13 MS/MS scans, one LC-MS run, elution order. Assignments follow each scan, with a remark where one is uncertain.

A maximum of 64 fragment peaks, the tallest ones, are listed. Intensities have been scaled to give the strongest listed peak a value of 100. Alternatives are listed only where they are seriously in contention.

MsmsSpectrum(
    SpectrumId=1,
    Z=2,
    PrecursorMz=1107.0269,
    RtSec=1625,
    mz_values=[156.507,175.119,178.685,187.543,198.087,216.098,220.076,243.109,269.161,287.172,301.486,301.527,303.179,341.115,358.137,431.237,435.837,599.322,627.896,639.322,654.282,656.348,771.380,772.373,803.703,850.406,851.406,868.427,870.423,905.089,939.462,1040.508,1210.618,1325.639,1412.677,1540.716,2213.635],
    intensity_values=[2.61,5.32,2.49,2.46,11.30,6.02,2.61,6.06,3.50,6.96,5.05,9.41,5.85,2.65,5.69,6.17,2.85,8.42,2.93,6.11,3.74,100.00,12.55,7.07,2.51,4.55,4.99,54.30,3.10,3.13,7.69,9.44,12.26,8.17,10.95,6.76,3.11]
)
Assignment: GSAVNQDGASN[Deamidated]GLTAPNGPAQER with an M+1 precursor, 0.90
Mods: deamidation on N11 | Calculated monoisotopic mass: 2211.0152 Da
Assignments: y1+ (175.119), y7+ (771.380), y8+ (868.427), y9+ (939.462), y10+ (1040.508), y12+ (1210.618), y13+ (1325.639), y14+ (1412.677), y16+ (1540.716), b3+ (216.098), y6-H2O+ (639.322), y8-H2O+ (850.406), y8-NH3+ (851.406), b3-H2O+ (198.087), b7-H2O+ (654.282), internal NQ (243.109), internal NQD (358.137)

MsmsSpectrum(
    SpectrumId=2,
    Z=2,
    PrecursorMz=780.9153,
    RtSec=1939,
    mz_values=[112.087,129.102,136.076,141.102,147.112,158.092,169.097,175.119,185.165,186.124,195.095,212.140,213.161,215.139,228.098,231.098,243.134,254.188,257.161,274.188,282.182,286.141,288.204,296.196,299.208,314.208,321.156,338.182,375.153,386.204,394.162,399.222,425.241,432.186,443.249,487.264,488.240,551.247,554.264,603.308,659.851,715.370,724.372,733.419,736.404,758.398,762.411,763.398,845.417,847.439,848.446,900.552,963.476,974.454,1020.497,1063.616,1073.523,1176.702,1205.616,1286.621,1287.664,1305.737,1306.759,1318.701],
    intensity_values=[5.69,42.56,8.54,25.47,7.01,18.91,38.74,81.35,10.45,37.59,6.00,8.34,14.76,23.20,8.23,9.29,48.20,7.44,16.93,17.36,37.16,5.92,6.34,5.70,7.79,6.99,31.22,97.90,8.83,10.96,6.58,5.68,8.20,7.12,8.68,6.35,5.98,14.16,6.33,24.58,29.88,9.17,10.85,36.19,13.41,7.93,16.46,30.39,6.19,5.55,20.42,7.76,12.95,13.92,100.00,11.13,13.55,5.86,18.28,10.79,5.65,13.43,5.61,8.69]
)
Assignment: IELK[Carbamidomethyl]GDDGSTTVLR, 0.75
Assignments: y1+ (175.119), y2+ (288.204), y7+ (733.419), y8+ (848.446), y9+ (963.476), y10+ (1020.497), y11+ (1205.616), y11++ (603.308), y12+ (1318.701), y12++ (659.851), y13++ (724.372), b2+ (243.134), b10+ (1073.523), y1-NH3+ (158.092), y13-H2O++ (715.370), a2+ (215.139), internal TVL-H2O (296.196), internal TVL (314.208), imm(R-NH3) (112.087)

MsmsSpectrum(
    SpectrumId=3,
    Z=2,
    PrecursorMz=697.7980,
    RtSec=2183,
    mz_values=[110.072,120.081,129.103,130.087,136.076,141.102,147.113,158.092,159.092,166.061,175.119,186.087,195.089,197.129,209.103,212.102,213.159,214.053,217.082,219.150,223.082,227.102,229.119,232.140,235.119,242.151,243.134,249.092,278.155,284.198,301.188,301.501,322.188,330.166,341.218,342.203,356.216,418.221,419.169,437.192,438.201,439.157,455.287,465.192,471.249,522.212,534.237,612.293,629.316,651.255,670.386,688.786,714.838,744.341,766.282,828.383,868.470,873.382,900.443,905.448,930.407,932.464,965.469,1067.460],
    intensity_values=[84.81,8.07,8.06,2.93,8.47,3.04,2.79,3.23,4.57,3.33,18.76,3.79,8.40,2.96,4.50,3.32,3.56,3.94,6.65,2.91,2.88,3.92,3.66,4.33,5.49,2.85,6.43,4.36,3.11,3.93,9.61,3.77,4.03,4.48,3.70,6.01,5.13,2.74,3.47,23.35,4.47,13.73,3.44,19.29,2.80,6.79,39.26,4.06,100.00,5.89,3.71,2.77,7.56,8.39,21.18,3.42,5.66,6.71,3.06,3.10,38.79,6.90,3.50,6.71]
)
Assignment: C[Pyro-carbamidomethyl]AIHGEDPNWGR, 0.70
Assignments: y1+ (175.119), y2+ (232.140), y3+ (418.221), y5+ (629.316), y6+ (744.341), y7+ (873.382), y7++ (437.192), y8+ (930.407), y9+ (1067.460), y9++ (534.237), b4+ (465.192), b5+ (522.212), b6+ (651.255), b7+ (766.282), y1-NH3+ (158.092), y5-NH3+ (612.293), prec-H2O++ (688.786), internal HG (195.089), internal PN (212.102), internal AIH (322.188), internal HGED (439.157), imm(H) (110.072), imm(W) (159.092)

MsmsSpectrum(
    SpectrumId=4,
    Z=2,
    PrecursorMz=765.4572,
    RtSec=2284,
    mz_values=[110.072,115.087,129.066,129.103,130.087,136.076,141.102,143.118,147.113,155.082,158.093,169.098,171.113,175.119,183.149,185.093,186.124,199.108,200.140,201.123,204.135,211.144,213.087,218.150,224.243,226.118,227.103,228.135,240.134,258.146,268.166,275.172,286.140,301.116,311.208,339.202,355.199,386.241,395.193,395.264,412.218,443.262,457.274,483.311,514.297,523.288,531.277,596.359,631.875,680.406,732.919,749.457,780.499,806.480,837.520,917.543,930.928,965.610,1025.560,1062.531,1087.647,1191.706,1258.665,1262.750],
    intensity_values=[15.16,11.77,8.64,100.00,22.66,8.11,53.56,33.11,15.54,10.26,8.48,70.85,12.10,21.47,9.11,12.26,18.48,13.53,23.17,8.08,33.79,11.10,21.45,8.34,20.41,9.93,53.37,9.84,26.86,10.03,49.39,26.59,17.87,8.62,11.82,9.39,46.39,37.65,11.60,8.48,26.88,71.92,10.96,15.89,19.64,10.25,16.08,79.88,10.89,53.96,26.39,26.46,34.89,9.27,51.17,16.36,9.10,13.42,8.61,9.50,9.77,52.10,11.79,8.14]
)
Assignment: unassigned

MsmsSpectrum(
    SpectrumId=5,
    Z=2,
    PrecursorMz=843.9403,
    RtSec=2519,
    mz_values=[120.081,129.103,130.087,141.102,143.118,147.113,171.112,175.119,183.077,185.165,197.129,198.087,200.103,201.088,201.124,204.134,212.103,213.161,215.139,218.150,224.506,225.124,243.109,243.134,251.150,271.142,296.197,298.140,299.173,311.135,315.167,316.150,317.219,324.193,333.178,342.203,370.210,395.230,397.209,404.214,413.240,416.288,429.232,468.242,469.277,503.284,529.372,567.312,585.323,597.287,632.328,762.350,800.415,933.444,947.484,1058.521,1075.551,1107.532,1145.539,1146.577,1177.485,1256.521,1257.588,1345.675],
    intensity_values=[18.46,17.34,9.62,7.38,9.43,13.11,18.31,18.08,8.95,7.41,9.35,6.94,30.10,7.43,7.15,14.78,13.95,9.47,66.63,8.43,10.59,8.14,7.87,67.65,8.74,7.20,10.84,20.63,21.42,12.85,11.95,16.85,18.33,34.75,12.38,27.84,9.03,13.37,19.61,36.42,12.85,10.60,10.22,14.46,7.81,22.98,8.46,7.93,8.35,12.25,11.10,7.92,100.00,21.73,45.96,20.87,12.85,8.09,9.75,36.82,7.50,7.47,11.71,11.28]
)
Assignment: EIVAQAQFPAEVAE[Carbamidomethyl]K, 0.75
Assignments: y1+ (147.113), y2+ (333.178), y3+ (404.214), y4+ (503.284), y5+ (632.328), y7+ (800.415), y8+ (947.484), y9+ (1075.551), y10+ (1146.577), y12+ (1345.675), b2+ (243.134), b3+ (342.203), b4+ (413.240), y1-H2O+ (129.103), y1-NH3+ (130.087), y2-H2O+ (315.167), y2-NH3+ (316.150), y9-NH3+ (1058.521), b2-H2O+ (225.124), b3-H2O+ (324.193), b4-H2O+ (395.230), a2+ (215.139), internal VA-CO (143.118), internal VA (171.112), internal AE-H2O (183.077), internal IV-CO (185.165), internal AQ (200.103), internal AE (201.088), internal IV (213.161), internal AQA (271.142), internal PAE (298.140), internal VAQ (299.173), internal VAQA (370.210), internal PAEV (397.209), internal PAEVA (468.242), imm(F) (120.081)

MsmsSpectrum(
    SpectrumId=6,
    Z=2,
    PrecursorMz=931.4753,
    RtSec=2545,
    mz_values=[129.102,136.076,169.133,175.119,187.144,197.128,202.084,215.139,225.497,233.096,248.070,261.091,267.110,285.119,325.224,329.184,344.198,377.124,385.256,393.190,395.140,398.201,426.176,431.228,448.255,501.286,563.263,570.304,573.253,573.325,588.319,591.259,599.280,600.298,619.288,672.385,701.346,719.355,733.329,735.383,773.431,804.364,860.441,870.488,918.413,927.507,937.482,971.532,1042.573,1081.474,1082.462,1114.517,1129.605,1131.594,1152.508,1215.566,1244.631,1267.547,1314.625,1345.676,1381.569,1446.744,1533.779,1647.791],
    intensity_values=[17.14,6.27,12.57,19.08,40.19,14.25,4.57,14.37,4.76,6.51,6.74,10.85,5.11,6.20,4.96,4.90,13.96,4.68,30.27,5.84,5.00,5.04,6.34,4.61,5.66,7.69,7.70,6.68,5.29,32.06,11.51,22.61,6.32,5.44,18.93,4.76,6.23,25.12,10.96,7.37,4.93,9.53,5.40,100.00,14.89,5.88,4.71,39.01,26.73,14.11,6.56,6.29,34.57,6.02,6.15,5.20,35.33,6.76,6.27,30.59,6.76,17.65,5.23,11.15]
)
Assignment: TLGGSTTDSATPTVGMPIR, 0.99
Mods: none | Calculated monoisotopic mass: 1860.9251 Da | Precursor error: +5.9 ppm
Assignments: y1+ (175.119), y3+ (385.256), y5+ (573.325), y6+ (672.385), y7+ (773.431), y8+ (870.488), y9+ (971.532), y10+ (1042.573), y11+ (1129.605), y12+ (1244.631), y13+ (1345.676), y14+ (1446.744), y15+ (1533.779), y17+ (1647.791), b2+ (215.139), b4+ (329.184), b8+ (733.329), b2-H2O+ (197.128), b5-H2O+ (398.201), b7-H2O+ (600.298), a2+ (187.144), internal GGS (202.084)

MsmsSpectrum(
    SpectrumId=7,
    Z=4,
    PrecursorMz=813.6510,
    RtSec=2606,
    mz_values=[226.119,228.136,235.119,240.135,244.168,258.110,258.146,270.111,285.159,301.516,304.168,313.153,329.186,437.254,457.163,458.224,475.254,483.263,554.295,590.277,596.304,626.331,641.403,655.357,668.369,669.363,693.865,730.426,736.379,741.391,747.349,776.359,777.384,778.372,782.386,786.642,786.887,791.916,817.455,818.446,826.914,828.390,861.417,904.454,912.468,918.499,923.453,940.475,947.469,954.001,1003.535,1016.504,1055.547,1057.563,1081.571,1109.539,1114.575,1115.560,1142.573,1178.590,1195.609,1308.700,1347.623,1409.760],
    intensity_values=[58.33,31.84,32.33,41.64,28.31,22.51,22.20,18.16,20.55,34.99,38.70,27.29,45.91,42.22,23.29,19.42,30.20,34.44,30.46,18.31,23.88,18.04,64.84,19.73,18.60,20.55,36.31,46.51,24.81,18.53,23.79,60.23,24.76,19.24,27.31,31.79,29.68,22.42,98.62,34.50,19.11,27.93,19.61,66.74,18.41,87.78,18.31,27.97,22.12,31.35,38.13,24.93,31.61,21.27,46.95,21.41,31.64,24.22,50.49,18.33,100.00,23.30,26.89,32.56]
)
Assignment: FGVQPRPWSSPDEDATATINYTSGTTARPK with an M+1 precursor, 0.90
Mods: none | Calculated monoisotopic mass: 3249.5691 Da
Assignments: y2+ (244.168), y7+ (730.426), y8+ (817.455), y9+ (918.499), y10+ (1081.571), y11+ (1195.609), y12+ (1308.700), y13+ (1409.760), y26+++ (940.475), b3+ (304.168), b9+ (1055.547), b10+ (1142.573), y11-NH3+ (1178.590), b6-NH3+ (668.369), internal GVQ (285.159), internal TIN (329.186), internal PDED (457.163)

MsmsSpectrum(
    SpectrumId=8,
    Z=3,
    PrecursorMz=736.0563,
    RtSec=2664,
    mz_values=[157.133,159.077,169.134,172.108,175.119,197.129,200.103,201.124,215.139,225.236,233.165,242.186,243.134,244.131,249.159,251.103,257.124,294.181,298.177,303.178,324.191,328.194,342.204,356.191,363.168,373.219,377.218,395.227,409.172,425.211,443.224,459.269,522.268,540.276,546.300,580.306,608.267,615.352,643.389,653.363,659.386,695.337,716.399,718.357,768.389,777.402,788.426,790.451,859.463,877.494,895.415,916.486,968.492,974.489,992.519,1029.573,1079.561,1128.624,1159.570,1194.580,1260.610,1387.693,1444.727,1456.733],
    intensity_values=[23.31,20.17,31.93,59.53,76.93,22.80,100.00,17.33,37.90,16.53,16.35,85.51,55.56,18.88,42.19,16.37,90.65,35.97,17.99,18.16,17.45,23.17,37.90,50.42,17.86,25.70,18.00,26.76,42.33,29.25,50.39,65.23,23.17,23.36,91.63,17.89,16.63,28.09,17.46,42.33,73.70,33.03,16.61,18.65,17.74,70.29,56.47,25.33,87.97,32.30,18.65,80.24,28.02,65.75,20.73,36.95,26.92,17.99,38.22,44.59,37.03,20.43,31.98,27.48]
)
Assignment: [Carbamidomethyl]-AAGVSPLPPVTGQDAEISGVQR, 0.70
Assignments: y1+ (175.119), y2+ (303.178), y4+ (459.269), y5+ (546.300), y6+ (659.386), y7+ (788.426), y8+ (859.463), y9+ (974.489), y11+ (1159.570), y12+ (1260.610), y14+ (1456.733), y15++ (777.402), b2+ (200.103), b3+ (257.124), b4+ (356.191), b5+ (443.224), b6+ (540.276), b7+ (653.363), y15-H2O++ (768.389), b5-H2O+ (425.211), b6-H2O+ (522.268), b11-H2O+ (1029.573), a2+ (172.108), internal TG (159.077), internal PV-CO (169.134), internal PV (197.129), internal VT (201.124), internal EI-CO (215.139), internal EI (243.134), internal GVS (244.131), internal PPV (294.181), internal SPL (298.177), internal SPLP (395.227), internal PPVTGQ (580.306)

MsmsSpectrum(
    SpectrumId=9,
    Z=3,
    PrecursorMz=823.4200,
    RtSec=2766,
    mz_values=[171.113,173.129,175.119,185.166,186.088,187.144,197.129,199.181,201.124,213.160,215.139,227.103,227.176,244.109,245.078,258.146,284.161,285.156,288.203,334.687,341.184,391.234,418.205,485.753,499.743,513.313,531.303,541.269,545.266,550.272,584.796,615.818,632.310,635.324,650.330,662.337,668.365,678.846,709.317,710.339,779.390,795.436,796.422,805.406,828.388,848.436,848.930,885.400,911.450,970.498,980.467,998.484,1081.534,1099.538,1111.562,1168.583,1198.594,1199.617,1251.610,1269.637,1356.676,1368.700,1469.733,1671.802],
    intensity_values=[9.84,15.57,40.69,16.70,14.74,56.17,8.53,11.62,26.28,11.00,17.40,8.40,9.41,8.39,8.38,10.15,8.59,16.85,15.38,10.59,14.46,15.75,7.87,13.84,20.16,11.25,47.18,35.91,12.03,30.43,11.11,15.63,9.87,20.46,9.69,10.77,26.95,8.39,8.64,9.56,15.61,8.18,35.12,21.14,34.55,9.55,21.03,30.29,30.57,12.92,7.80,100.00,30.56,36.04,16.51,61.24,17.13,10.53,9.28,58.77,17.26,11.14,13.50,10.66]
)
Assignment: TGETRPADGITVTGLSDQHGWLR with an M+1 precursor, 0.99
Mods: none | Calculated monoisotopic mass: 2466.2251 Da | Taxon: Streptomyces peucetius
Assignments: y1+ (175.119), y2+ (288.203), y4+ (531.303), y5+ (668.365), y5++ (334.687), y6+ (796.422), y7+ (911.450), y9+ (1111.562), y10+ (1168.583), y10++ (584.796), y11+ (1269.637), y11++ (635.324), y12+ (1368.700), b5+ (545.266), b8+ (828.388), b9+ (885.400), b10+ (998.484), b10++ (499.743), b11+ (1099.538), b11++ (550.272), b12+ (1198.594), b13++ (650.330), b14+ (1356.676), b14++ (678.846), b17+ (1671.802), y6-NH3+ (779.390), y11-H2O+ (1251.610), b10-H2O+ (980.467), b11-H2O+ (1081.534), b11-H2O++ (541.269), a10+ (970.498), internal GI (171.113), internal TV-CO (173.129), internal IT-CO (187.144), internal IT-H2O (197.129), internal TV (201.124), internal IT (215.139), internal GW (244.109), internal VTG (258.146)

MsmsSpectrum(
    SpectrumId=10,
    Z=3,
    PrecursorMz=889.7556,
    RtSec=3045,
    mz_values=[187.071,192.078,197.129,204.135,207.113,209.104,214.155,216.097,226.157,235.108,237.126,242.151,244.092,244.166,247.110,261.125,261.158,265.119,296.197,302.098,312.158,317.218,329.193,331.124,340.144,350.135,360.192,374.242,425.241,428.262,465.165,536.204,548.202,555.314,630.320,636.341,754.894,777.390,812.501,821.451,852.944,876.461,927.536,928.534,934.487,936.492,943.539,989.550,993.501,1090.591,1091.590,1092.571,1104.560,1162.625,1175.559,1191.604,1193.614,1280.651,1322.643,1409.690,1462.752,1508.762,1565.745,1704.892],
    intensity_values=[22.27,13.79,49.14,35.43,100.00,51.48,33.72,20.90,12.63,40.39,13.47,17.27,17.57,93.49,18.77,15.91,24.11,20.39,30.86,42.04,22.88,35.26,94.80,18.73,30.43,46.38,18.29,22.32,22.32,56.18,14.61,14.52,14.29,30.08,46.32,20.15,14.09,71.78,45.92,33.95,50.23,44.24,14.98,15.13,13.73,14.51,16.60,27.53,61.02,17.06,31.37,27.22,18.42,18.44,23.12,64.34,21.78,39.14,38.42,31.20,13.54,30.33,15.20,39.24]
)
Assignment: YADGEYTYPVVESTVGDK[Carbamidomethyl]GFDIGK, 0.65
Assignments: y2+ (204.135), y3+ (317.218), y6+ (636.341), y7+ (821.451), y8+ (936.492), y9+ (993.501), y10+ (1092.571), y11+ (1193.614), y12+ (1280.651), y13+ (1409.690), y14+ (1508.762), y14++ (754.894), y16+ (1704.892), y16++ (852.944), y17++ (934.487), b2+ (235.108), b3+ (350.135), b5+ (536.204), a2+ (207.113), internal ADG (244.092), internal PVV (296.197), internal DGE (302.098), internal YPV (360.192), internal PVVE (425.241), internal DGEY (465.165)

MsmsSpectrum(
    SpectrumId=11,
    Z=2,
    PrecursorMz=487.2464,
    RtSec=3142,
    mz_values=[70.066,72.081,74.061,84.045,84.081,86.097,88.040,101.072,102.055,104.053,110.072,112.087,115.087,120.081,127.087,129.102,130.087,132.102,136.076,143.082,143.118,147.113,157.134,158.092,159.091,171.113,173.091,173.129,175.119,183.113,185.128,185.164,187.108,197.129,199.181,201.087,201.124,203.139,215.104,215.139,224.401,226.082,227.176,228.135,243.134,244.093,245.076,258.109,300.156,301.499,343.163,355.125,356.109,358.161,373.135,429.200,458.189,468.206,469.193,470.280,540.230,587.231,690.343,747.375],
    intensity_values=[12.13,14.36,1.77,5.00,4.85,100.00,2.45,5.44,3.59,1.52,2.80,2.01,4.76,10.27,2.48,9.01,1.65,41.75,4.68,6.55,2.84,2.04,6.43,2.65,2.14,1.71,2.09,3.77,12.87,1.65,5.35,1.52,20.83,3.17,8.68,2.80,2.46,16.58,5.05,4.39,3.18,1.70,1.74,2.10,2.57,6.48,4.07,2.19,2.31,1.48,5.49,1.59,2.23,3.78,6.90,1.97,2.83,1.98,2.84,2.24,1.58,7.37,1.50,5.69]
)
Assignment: DVQDEIAAL, 0.98
Mods: none | Calculated monoisotopic mass: 972.4764 Da | Precursor error: +1.9 ppm
Assignments: y1+ (132.102), y2+ (203.139), b2+ (215.104), b3+ (343.163), b4+ (458.189), b5+ (587.231), y2-H2O+ (185.128), a1+ (88.040), a2+ (187.108), internal AA-CO (115.087), internal AA (143.082), internal EI-CO (215.139), internal VQ (228.135), internal EI (243.134), internal QD (244.093), internal DE (245.076), internal QDE-H2O (355.125), internal DEI (358.161), internal QDE (373.135), internal DEIA (429.200), imm(V) (72.081), imm(E-H2O) (84.045), imm(L/I) (86.097), imm(Q) (101.072), imm(E) (102.055)

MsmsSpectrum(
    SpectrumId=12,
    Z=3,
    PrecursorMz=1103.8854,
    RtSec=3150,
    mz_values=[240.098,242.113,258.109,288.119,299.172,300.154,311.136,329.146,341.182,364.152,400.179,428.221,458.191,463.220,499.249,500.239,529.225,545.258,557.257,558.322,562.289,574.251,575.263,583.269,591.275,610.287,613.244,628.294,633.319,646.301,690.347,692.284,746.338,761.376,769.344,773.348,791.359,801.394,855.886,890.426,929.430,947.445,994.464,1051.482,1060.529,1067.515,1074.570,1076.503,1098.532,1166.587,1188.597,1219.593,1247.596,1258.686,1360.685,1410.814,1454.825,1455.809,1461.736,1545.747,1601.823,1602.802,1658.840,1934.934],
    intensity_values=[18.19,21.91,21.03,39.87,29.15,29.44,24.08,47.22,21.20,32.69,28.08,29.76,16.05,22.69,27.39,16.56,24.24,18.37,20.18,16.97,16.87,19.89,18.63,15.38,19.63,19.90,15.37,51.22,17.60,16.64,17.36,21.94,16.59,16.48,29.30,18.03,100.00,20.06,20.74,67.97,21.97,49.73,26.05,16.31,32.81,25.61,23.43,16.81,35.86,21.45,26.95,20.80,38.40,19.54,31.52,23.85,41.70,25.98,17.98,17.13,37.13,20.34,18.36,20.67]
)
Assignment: VAEQAEYVGLQPVDDEGRPQGPVLTGTVTDAP with an M+1 precursor, 0.90
Mods: none | Calculated monoisotopic mass: 3307.6208 Da
Assignments: y8+ (761.376), b3+ (300.154), b4+ (428.221), b5+ (499.249), b6+ (628.294), b7+ (791.359), b8+ (890.426), b9+ (947.445), b10+ (1060.529), b11+ (1188.597), b6-H2O+ (610.287), b7-H2O+ (773.348), b9-H2O+ (929.430), internal TDA (288.119), internal GLQ (299.172), internal AEQ-H2O (311.136), internal AEQ (329.146), internal AEY (364.152), internal EQAE (458.191), internal AEYV (463.220), internal PVDDEG (613.244)

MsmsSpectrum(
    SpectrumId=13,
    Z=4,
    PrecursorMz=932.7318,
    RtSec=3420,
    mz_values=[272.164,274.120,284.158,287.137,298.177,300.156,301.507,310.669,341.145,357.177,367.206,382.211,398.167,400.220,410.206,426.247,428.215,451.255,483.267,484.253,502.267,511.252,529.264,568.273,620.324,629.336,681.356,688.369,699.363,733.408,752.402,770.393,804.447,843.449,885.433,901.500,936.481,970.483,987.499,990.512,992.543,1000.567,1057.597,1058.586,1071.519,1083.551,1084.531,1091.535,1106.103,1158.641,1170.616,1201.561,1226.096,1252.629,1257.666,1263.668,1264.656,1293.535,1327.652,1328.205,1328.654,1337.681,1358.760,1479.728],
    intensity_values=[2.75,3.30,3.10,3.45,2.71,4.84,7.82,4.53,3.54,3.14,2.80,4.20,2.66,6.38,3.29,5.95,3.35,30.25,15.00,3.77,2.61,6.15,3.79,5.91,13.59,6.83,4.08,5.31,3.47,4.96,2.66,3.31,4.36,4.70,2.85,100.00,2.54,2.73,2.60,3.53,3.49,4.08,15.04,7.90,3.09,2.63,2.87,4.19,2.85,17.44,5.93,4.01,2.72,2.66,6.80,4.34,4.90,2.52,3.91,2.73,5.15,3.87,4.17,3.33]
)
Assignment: LGEGATGLADWESVELDRPGGGTVTVTGVPAIHGPGPR with an M+2 precursor, 0.99
Mods: none | Calculated monoisotopic mass: 3724.8809 Da
Assignments: y4+ (426.247), y5+ (483.267), y6+ (620.324), y6++ (310.669), y7+ (733.408), y7++ (367.206), y8+ (804.447), y9+ (901.500), y9++ (451.255), y10+ (1000.567), y11+ (1057.597), y12+ (1158.641), y14+ (1358.760), y23++ (1106.103), y24++ (1170.616), y26++ (1263.668), y27++ (1328.205), b3+ (300.156), b4+ (357.177), b5+ (428.215), b6+ (529.264), b8+ (699.363), b9+ (770.393), b10+ (885.433), b11+ (1071.519), b22++ (1084.531), b5-H2O+ (410.206), b6-H2O+ (511.252), b7-H2O+ (568.273), b8-H2O+ (681.356), b9-H2O+ (752.402), b25-H2O++ (1226.096), a3+ (272.164), a5+ (400.220), internal GATG (287.137)

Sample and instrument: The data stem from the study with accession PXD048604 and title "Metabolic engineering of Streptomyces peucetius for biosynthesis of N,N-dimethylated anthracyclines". The sample was obtained from Streptomyces peucetius subsp. caesius. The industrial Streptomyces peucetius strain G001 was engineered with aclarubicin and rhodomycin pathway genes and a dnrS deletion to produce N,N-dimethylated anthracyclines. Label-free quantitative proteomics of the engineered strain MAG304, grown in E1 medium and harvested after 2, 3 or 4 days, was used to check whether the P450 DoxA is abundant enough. Protein cleavage by trypsin. Instrument: Q Exactive HF (fragmentation by HCD).